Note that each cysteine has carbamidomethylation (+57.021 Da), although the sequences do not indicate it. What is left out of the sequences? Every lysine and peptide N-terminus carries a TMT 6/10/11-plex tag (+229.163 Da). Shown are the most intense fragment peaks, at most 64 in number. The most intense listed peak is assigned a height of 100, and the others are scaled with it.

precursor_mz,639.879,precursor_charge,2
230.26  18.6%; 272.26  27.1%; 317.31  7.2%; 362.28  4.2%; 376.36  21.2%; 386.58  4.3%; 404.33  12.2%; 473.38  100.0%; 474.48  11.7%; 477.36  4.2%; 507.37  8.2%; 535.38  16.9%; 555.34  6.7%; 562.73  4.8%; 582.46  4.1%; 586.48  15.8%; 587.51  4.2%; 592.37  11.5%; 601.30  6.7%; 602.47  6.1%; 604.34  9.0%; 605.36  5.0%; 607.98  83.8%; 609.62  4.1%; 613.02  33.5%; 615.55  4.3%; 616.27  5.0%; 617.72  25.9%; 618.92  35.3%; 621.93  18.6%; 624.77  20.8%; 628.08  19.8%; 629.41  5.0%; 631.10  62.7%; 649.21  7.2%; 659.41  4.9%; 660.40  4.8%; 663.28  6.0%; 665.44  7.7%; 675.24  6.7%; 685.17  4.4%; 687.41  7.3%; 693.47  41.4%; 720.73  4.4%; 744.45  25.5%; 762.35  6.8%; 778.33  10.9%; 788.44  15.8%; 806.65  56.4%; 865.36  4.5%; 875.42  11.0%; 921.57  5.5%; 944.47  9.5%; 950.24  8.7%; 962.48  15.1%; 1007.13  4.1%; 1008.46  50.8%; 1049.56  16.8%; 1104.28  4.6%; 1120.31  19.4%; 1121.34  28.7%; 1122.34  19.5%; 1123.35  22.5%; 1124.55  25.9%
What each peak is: b1 317.31 | y1 or a2 376.36 | b2 404.33 | y2 473.38 | y2 isotope 474.48 | a3 507.37 | b3 535.38 | y3 586.48 | y3 isotope 587.51 | b4 592.37 | parent-H2O 2+ 631.10 | a5 665.44 | y4 687.41 | b5 693.47 | y5 744.45 | b6-H2O 788.44 | b6 806.65
Likeliest peptide: SSMGTLPK
Match probability: 99%
Mods: only the fixed ones
Chemical formula: C50[13C]8H101N11[15N]2O16S
Monoisotopic mass: 1277.7419 Da
Bonds covered: 6 of 7
Source protein: Hydroxymethylglutaryl-CoA lyase, mitochondrial (HMGCL, P35914)
Cleavage: one end was not made by the enzyme

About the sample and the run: Material from Homo sapiens was analysed. Experimental condition: run type: fraction series; material: hiPSC-derived pancreatic endocrine cells and adult pancreatic islets (mixed in TMT pool); extract: basic pH reversed-phase peptide fraction. Protein digestion was performed with trypsin. The peptide ions were fragmented by CID; the mass spectrometer was Orbitrap Fusion. MS2 resolution: low (0.5 m/z tolerance).